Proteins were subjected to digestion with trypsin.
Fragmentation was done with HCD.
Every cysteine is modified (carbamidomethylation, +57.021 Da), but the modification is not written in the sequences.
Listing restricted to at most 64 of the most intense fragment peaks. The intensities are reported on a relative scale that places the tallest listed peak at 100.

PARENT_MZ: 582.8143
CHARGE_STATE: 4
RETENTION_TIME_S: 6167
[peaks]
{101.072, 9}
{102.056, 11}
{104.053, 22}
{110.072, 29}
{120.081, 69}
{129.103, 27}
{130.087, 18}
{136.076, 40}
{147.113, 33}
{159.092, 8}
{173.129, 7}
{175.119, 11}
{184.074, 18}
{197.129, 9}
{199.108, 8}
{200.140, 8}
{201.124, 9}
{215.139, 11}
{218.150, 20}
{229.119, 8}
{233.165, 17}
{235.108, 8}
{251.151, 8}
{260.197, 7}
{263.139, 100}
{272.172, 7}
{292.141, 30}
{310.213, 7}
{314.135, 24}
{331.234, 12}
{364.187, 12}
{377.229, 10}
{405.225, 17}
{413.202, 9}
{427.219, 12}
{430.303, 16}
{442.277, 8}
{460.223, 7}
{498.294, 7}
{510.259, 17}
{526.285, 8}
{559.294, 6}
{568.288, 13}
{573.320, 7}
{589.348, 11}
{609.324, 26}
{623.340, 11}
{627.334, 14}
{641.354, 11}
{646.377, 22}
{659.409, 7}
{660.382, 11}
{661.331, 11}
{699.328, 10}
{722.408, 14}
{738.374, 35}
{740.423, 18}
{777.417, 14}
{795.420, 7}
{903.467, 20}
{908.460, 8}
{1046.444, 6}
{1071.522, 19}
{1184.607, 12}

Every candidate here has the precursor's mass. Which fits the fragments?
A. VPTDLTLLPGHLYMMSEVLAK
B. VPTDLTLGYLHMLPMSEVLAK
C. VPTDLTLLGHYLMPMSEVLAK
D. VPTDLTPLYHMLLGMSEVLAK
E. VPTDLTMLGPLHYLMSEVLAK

Answer: A, VPTDLTLLPGHLYMMSEVLAK.

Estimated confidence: 0.99
Explained peaks: immonium Y 136.076 | y13^2 738.374 | y1 147.113 | internal PGH 292.141 | immonium H 110.072 | y1-18 129.103 | b6-18 609.324 | internal PTD 314.135 | y6 646.377 | immonium M 104.053 | y2 218.150 | y9 1071.522 | y1-17 130.087 | b7 740.423 | internal LPGH 405.225 | y4 430.303 | b6 627.334 | b7-18 722.408 | y7 777.417 | internal PGHLY 568.288 | internal PTDL 427.219 | y3 331.234 | y10 1184.607 | internal PTDLTL 641.354 | internal LT 215.139 | immonium E 102.056 | y11^2 661.331 | internal PGHLYM 699.328 | b2 197.129 | b4 413.202 | y2-17 201.124 | internal PT 199.108 | y2-18 200.140 | b5 526.285 | internal HL 251.151 | internal DL 229.119 | y8 908.460 | a5 498.294